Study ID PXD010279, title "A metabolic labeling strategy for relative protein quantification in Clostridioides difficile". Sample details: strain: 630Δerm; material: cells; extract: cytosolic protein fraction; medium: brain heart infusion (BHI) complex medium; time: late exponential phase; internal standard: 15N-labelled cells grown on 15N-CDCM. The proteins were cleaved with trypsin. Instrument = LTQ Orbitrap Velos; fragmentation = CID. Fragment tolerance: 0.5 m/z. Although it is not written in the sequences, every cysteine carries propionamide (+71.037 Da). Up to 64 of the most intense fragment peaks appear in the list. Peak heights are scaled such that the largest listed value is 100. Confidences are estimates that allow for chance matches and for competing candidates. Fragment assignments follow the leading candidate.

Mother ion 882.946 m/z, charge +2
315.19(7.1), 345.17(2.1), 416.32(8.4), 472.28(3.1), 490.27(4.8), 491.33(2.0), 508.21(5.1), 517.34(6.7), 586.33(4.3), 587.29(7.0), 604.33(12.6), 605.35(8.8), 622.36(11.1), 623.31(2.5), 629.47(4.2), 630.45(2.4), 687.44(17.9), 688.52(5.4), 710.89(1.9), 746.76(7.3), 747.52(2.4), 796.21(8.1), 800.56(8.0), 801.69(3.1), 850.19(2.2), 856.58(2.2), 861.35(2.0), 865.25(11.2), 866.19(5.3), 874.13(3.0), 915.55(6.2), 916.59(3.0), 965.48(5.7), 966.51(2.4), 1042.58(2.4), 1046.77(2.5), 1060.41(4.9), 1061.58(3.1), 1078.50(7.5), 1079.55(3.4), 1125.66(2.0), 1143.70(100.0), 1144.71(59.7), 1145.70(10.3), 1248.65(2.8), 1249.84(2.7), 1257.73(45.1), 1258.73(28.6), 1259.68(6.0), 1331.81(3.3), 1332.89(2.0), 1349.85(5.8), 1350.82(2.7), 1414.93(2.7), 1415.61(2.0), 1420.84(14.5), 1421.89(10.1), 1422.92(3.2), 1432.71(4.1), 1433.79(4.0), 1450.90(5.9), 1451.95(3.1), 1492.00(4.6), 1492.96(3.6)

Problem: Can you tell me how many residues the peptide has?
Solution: 17 amino acid residues.

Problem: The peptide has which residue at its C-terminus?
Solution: Lysine, symbol K.

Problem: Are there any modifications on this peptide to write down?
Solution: No modification to report.

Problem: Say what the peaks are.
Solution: 315.19 (y3), 416.32 (y4), 517.34 (y5), 630.45 (y6), 687.44 (y7), 800.56 (y8), 915.55 (y9), 1046.77 (y10), 1143.70 (y11), 1257.73 (y12), 629.47 (y12(2+)), 1420.84 (y13), 796.21 (y15(2+)), 345.17 (b4), 508.21 (b5), 622.36 (b6), 965.48 (b9), 1078.50 (b10), 1248.65 (b12), 1349.85 (b13), 1450.90 (b14), 1125.66 (y11-H2O), 490.27 (b5-H2O), 604.33 (b6-H2O), 1331.81 (b13-H2O), 1432.71 (b14-H2O), 874.13 (parent-H2O(2+)), 623.31 (b6 13C), 688.52 (y7 13C), 801.69 (y8 13C), 916.59 (y9 13C), 966.51 (b9 13C), 1079.55 (b10 13C), 1144.71 (y11 13C), 1249.84 (b12 13C), 1258.73 (y12 13C), 1332.89 (b13-H2O 13C), 1350.82 (b13 13C), 1421.89 (y13 13C), 1451.95 (b14 13C)

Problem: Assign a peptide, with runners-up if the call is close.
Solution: SSVAYNPMDLGLTTPAK
P(correct): 99%
Other possibilities: none

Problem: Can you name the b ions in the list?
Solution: b4, b5, b6, b9, b10, b12, b13 and b14.

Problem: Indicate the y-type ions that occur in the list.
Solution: y3, y4, y5, y6, y7, y8, y9, y10, y11, y12, y13 and y15.